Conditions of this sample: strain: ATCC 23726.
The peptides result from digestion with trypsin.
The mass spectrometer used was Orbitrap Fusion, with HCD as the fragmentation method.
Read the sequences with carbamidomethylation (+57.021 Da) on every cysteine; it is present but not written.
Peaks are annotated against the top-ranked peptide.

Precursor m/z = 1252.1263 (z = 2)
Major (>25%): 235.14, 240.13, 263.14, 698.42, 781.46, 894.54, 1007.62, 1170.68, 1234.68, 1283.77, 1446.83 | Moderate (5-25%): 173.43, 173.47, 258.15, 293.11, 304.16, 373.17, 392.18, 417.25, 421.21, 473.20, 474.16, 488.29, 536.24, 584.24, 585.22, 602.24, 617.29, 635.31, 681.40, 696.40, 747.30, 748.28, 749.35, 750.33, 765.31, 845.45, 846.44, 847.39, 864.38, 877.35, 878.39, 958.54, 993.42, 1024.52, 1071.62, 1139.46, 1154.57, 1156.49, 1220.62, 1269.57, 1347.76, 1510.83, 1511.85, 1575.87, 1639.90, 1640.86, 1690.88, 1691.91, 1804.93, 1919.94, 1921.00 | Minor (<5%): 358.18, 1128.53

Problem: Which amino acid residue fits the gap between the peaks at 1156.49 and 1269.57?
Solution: The gap equals 113.08 and corresponds to leucine or isoleucine (L/I), which has a residue mass of 113.08.

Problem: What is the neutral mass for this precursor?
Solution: Result 2502.238 Da; calc: (m/z − 1.00728) × 2.

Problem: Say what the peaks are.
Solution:
  304.16 y2+ +RE
  417.25 y3+ +L
  488.29 y4+ +A
  698.42 y6+ +PL
  845.45 y7+ +M[+15.9949]
  958.54 y8+ +L
  1071.62 y9+ +I
  1234.68 y10+ +Y
  1347.76 y11+ +I
  1510.83 y12+ +Y
  1639.90 y13+ +E
  263.14 b2+ +VY
  392.18 b3+ +E
  635.31 b5+ +KD
  749.35 b6+ +N
  864.38 b7+ +D
  993.42 b8+ +E
  1156.49 b9+ +Y
  1269.57 b10+ +I
  681.40 y6-NH3+
  781.46 y7-CH4SO+
  894.54 y8-CH4SO+
  1007.62 y9-CH4SO+
  1283.77 y11-CH4SO+
  1446.83 y12-CH4SO+
  1575.87 y13-CH4SO+
  617.29 b5-H2O+
  1139.46 b9-NH3+
  235.14 a2+
  240.13 int(EK-H2O)
  258.15 int(EK)
  293.11 int(YE)
  373.17 int(EKD)
  421.21 int(YEK)
  473.20 int(KDND)
  536.24 int(YEKD)

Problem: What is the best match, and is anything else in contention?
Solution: VYEKDNDEYIYILM[+15.9949]PLALRE, probability 0.99

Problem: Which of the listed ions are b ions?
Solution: b2, b3, b5, b6, b7, b8, b9 and b10.

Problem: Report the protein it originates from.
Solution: DNA polymerase III, beta subunit (dnaN, D5RFT5), residues 362 to 381.

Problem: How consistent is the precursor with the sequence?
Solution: Taking 1252.1249 as the calculated m/z, the error equals +1.1 ppm.

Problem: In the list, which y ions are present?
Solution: y2, y3, y4, y6, y7, y8, y9, y10, y11, y12 and y13.